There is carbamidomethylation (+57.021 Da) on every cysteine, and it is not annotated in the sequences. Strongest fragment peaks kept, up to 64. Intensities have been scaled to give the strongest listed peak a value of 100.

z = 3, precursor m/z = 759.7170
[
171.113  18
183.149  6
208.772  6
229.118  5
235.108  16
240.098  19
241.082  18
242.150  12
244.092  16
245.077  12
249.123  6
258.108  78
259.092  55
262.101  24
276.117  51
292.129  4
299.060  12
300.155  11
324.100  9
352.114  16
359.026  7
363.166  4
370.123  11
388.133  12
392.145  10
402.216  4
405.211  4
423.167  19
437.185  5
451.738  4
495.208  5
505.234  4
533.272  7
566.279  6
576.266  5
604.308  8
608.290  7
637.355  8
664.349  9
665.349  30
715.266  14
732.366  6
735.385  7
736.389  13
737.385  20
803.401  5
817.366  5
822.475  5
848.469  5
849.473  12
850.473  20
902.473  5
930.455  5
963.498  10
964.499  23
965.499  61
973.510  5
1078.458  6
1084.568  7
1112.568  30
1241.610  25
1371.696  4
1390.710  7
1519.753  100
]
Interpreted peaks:
y2	262.101
y10	1078.458
b2	171.113
b3	242.150
b4	405.211
b6	533.272
b7	604.308
b10	902.473
b11	973.510
y2-H2O	244.092
y2-NH3	245.077
Call: AVAYGAAVQAAILSGDKSENVQD - 90%
Modified residues: none | Mass error: +0.3 ppm | Bonds covered: 9 of 22 | Measured neutral mass: 2276.129 Da

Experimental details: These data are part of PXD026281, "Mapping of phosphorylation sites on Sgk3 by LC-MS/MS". Species of origin: Homo sapiens. Conditions of this sample: strain: HEK 293T cells (expression host); material: purified recombinant Sgk3 protein; extract: GluC digest. The digest was prepared with Glu-C. Which instrument? Q Exactive. Processing: isotope clusters collapsed and converted to charge 1; other peaks left as measured.